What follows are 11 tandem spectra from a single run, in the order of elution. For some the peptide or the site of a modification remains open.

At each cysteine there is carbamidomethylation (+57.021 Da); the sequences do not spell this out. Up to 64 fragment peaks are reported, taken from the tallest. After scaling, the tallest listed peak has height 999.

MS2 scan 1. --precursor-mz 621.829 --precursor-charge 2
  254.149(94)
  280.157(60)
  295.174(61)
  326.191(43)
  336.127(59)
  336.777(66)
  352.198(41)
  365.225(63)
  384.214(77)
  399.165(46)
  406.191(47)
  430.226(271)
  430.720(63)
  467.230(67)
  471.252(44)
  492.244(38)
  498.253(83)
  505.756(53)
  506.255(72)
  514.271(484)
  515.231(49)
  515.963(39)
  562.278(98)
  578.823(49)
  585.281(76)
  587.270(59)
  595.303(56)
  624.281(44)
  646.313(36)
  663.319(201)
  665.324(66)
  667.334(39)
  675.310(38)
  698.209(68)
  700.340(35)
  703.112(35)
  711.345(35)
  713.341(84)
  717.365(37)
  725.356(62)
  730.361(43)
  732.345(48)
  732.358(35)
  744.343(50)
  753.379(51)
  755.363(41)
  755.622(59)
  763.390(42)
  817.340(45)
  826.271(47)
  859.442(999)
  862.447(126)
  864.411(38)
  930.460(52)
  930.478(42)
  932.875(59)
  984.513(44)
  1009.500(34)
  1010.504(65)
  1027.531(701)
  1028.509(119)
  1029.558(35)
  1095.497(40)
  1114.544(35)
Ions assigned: y5 562.278, y6 +T 663.319, y8 +PV 859.442, y8++ 430.226, y9 +A 930.478, y10 +P 1027.531, y10++ 514.271, y10-NH3 1010.504, y10-NH3++ 505.756, b3-H2O 295.174, PVTAE internal 498.253, PVTAES internal 585.281
Possible identities:
1) SKPAPVTAESQK (confidence 0.90)
Molecular formula: C53H91N15O19; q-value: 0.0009

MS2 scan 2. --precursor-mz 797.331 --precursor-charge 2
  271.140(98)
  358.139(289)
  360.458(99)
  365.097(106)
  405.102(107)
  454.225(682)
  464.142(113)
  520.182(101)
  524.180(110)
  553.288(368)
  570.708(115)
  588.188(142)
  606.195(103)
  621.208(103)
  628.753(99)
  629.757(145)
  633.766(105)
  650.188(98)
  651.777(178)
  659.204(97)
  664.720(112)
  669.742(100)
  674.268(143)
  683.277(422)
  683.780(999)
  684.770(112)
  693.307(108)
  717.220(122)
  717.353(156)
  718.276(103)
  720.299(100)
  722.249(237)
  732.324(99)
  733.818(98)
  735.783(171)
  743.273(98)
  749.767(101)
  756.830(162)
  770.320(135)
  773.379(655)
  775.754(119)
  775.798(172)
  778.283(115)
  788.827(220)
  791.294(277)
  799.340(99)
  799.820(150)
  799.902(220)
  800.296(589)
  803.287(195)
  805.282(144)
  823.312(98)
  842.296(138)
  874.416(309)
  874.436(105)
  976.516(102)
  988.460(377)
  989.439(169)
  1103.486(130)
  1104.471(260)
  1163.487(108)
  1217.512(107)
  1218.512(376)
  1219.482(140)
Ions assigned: y4 454.225, y5 +V 553.288, y7 +GY 773.379, y8 +T 874.436, y9 +N 988.460, y10 +D 1103.486, b5 606.195, b5-H2O 588.188, b7-H2O 803.287, p-NH3++ 788.827
Possible identities:
1) EEMTDNTGYVSGYK (confidence 0.90)
Molecular formula: C67H100N16O27S; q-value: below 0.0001

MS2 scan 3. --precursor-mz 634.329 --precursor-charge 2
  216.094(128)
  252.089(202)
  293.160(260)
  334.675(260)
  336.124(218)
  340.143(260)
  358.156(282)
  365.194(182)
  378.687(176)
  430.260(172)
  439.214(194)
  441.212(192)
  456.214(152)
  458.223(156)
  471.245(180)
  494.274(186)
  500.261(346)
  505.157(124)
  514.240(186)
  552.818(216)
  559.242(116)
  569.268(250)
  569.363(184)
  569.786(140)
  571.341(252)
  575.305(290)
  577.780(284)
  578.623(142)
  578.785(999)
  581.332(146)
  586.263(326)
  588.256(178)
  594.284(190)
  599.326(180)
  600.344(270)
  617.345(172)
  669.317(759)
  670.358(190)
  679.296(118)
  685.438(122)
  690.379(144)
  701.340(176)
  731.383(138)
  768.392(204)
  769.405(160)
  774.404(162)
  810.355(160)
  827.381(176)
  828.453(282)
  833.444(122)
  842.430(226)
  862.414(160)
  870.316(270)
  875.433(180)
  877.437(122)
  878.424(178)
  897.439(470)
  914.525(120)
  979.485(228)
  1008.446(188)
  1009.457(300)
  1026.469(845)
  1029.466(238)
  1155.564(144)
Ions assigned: y3 +MYK 441.212, y5 +LD 669.317, y6 +V 768.392, y7 +E 897.439, y8 +E 1026.469, y9++ +K 577.780, b4 500.261, b5 +V 599.326, y8-H2O 1008.446, y8-NH3 1009.457, y9-NH3++ 569.268, b5-H2O 581.332, a5 571.341, EEV internal 358.156
Possible identities:
1) LKEEVLDMYK (confidence 0.99)
Molecular formula: C57H94N12O18S; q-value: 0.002

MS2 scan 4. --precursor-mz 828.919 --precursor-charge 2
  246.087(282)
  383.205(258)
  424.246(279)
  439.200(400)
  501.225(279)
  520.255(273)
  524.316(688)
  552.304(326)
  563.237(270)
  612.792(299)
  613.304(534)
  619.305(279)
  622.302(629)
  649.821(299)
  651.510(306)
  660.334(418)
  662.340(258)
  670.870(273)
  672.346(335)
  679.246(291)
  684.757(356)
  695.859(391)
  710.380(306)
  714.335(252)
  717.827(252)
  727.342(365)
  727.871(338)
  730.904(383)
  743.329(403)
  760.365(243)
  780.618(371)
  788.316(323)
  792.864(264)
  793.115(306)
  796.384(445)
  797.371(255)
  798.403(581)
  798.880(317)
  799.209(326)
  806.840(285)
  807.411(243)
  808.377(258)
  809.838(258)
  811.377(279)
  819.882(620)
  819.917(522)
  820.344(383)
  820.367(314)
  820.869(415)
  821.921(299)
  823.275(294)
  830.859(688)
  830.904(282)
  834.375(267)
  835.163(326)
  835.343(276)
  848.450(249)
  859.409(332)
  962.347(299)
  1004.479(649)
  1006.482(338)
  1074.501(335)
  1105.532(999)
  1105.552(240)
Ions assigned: y10 1105.552, y13++ +LVH 727.871, b5 552.304, b7 +TG 710.380, y11-H2O++ 612.792, y11-NH3++ 613.304, y12-H2O++ 662.340, a5 524.316, p-H2O++ 819.917
Possible identities:
1) TTLVHTGISDITENR (confidence 0.60)

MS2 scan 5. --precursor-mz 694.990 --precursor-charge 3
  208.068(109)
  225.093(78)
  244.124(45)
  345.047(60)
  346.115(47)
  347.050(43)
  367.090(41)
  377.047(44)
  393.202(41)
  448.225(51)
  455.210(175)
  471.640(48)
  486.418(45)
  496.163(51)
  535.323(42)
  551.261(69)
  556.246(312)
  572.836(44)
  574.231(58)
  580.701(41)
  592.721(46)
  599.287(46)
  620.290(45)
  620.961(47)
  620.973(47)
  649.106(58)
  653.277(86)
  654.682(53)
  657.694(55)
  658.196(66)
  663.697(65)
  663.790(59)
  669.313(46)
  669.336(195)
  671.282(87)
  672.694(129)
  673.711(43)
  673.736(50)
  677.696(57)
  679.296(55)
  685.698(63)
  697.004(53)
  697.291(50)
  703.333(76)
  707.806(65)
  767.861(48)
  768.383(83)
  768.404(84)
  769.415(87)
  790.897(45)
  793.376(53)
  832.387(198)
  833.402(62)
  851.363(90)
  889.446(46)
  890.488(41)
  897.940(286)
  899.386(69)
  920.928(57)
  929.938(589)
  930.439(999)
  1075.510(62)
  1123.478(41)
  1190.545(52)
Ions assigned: y4 556.246, y5 +L 669.336, y6 +Y 832.387, y8 +DK 1075.510, y15++ 929.938, y15+++ 620.290, b2 +SH 225.093, b6 679.296, b10 1123.478, y15-CH4SO++ 897.940, y15-H2O++ 920.928, PLDE internal 455.210, PLDESE internal 671.282, y15++ isotope 930.439
Possible identities:
1) SHPLDESEIDKYLYAM[+15.9949]R (confidence 0.90)
Molecular formula: C91H139N23O31S; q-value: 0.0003

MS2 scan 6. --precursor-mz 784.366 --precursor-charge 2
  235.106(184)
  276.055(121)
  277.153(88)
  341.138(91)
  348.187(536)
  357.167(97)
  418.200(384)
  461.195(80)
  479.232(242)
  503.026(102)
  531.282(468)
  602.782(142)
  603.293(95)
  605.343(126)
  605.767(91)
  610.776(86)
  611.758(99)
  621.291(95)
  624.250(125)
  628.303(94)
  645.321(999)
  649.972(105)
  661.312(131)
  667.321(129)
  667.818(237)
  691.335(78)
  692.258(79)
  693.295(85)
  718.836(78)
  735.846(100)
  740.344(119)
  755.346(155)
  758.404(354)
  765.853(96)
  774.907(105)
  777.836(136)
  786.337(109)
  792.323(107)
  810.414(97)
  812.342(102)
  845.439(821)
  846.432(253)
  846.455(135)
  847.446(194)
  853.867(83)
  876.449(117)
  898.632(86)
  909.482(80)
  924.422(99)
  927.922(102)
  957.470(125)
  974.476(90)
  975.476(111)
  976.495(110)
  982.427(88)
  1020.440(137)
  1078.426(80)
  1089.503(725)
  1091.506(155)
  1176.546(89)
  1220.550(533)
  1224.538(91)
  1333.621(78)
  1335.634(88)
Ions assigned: y3 +ENR 418.200, y4 +L 531.282, y5 +N 645.321, y6 +L 758.404, y7 +S 845.439, y8 +E 974.476, y9 +D 1089.503, y10 +M 1220.550, y10++ 610.776, y11 +L 1333.621, y11++ 667.321, b2 +AY 235.106, b3 +L 348.187, b4 +M 479.232, y5-NH3 628.303, y8-NH3 957.470, y12-NH3++ 740.344, b7-H2O 792.323, b9-NH3 1020.440, YL internal 277.153
Possible identities:
1) AYLMDESLNLENR (confidence 0.99)
Molecular formula: C66H106N18O24S; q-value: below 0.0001

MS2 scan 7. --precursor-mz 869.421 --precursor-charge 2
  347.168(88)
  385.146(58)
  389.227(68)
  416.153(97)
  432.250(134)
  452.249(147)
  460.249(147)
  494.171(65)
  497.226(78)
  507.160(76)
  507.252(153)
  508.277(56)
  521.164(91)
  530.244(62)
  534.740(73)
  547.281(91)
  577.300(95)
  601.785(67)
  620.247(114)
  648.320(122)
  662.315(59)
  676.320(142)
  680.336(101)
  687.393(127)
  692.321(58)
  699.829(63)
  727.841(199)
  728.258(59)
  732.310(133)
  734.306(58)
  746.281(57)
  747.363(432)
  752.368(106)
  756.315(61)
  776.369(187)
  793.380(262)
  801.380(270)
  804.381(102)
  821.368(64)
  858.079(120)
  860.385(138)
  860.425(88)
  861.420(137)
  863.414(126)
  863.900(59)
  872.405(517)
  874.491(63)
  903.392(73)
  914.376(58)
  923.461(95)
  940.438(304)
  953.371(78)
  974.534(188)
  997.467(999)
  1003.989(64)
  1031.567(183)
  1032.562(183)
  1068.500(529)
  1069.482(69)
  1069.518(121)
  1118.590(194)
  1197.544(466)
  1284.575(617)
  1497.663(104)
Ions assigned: y6 687.393, y9 +TSV 974.534, y10 +G 1031.567, y11 +S 1118.590, y14++ +CCL 776.369, b4 507.160, b5 +L 620.247, b7-H2O 746.281, p-H2O++ 860.425, y10 isotope 1032.562
Possible identities:
1) VSCCLSGTSVINELAK (confidence 0.90)
Molecular formula: C71H124N20O26S2; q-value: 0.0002

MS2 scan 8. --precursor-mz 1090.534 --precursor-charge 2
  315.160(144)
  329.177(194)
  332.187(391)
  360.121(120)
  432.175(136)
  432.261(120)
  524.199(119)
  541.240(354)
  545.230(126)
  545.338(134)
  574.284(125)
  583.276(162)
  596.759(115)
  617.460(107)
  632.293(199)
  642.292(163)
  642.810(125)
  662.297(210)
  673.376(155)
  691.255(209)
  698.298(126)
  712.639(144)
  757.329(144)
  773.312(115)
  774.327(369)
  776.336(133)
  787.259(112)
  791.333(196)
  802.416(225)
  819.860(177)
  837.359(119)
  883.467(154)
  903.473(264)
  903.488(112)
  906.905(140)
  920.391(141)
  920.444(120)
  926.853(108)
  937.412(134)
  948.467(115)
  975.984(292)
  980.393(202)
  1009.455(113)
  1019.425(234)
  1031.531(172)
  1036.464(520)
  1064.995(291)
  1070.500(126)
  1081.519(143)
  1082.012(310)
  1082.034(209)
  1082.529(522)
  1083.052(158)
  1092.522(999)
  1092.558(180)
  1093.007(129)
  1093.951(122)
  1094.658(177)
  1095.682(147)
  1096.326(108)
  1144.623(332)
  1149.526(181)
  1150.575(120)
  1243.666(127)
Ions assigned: y3 +ANK 332.187, y6 +ELV 673.376, y7 +E 802.416, y8 +T 903.473, y9 +Q 1031.531, y10 +L 1144.623, y11 +V 1243.666, y18++ 975.984, b8 774.327, b9 +Y 937.412, b10 +V 1036.464, b11 +L 1149.526, y3-NH3 315.160, b6-H2O 541.240, b7-H2O 642.292, b9-NH3 920.391, b10-NH3 1019.425, p-H2O++ 1081.519, p-NH3++ 1082.034, p-H2O++ isotope 1082.012, p-NH3++ isotope 1082.529
Possible identities:
1) TQGGSQTNYVLQTEELVANK (confidence 0.90)
Molecular formula: C92H150N26O35; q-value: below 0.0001

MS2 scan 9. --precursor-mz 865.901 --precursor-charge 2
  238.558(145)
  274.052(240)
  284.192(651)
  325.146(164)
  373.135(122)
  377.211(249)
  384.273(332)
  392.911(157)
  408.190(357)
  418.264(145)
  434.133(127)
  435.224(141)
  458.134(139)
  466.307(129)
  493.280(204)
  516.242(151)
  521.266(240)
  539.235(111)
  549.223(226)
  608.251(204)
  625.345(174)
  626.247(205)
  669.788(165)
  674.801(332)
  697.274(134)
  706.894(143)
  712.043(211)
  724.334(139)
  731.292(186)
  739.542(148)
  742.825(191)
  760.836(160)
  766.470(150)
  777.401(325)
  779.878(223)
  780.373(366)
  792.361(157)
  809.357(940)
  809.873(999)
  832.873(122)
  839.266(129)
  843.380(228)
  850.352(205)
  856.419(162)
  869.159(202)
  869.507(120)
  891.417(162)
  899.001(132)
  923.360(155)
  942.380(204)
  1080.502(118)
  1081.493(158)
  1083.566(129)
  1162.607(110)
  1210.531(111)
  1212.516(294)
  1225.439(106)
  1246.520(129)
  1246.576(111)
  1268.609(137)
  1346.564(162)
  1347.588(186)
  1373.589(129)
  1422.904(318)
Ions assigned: y7 891.417, y10 +MST 1210.531, y11 +Y 1373.589, y12++ +F 760.836, y13++ +P 809.357, b4 521.266
Possible identities:
1) IPFYMSTDCENLLK (confidence 0.90)
Molecular formula: C77H119N17O24S2; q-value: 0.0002

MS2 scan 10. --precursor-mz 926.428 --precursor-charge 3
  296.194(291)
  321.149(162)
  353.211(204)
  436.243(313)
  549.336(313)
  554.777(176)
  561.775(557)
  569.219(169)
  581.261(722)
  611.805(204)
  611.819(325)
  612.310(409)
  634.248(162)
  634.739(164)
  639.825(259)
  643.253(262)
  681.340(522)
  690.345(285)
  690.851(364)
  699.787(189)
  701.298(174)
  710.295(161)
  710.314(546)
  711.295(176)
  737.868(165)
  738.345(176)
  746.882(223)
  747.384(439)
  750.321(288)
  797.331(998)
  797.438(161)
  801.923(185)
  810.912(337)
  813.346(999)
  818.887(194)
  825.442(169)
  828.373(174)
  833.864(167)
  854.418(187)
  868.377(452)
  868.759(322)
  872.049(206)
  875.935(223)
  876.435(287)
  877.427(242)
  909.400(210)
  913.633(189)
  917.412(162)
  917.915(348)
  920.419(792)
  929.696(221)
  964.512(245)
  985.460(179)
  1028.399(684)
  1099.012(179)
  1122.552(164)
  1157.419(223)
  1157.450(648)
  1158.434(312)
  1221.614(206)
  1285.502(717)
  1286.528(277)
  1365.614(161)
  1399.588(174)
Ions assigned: y4 581.261, y5 +E 710.314, y6 +S 797.331, y7 +A 868.377, y8 +C 1028.399, y9 +E 1157.450, y10 +Q 1285.502, y10++ 643.253, y11++ +L 699.787, y12++ +T 750.321, y14++ +VG 828.373, b5 569.219, b7 +ML 813.346, b10 +IPV 1122.552, b10++ 561.775, b11 +V 1221.614, b12++ +G 639.825, b13++ +T 690.345, b14++ +L 746.882, b15++ +Q 810.912, b20++ 1099.012, y2-NH3 321.149, y10-H2O++ 634.248, y10-NH3++ 634.739, y16-H2O++ 917.412, y16-NH3++ 917.915, b8-NH3 909.400, b13-H2O++ 681.340, b14-H2O++ 737.868, b15-H2O++ 801.923, p-H2O+++ 920.419, PVV internal 296.194, b13++ isotope 690.851
Possible identities:
1) TSHENMLIPVVGTLQECASEENYR (confidence 0.99)
Molecular formula: C116H185N33O42S2; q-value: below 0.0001

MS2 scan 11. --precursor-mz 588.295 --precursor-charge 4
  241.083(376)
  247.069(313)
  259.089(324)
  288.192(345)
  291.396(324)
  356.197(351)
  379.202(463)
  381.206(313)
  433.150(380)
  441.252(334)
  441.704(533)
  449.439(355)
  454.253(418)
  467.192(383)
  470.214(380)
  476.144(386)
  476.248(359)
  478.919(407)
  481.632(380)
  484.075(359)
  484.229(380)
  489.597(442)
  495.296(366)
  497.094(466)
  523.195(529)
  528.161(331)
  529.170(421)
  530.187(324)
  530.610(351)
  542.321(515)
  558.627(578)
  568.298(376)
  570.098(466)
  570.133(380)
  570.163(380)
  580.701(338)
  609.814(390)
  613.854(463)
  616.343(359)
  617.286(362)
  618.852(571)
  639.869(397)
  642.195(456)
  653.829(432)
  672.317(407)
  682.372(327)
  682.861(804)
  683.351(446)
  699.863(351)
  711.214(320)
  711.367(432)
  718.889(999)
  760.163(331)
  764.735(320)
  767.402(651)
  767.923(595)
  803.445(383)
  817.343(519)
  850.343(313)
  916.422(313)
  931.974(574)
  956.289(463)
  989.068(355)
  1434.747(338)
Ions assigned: y7++ 454.253, y9++ +LD 568.298, y9+++ 379.202, y11++ +EV 682.372, y12 +A 1434.747, y12+++ 478.919, y13++ +V 767.402, y16++ +EEA 931.974, b6 617.286, b8 +EA 817.343, b9 +V 916.422, b5-H2O 470.214
Possible identities:
1) SDTALEEAVAEVLDHRPIEQK (confidence 0.90)
Molecular formula: C100H164N28O37; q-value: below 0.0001

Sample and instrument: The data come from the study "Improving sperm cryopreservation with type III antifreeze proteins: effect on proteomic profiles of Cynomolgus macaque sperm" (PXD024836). The sample: organism: Macaca fascicularis; material: sperm. Proteolysis was carried out with trypsin. Instrument for these spectra: timsTOF Pro.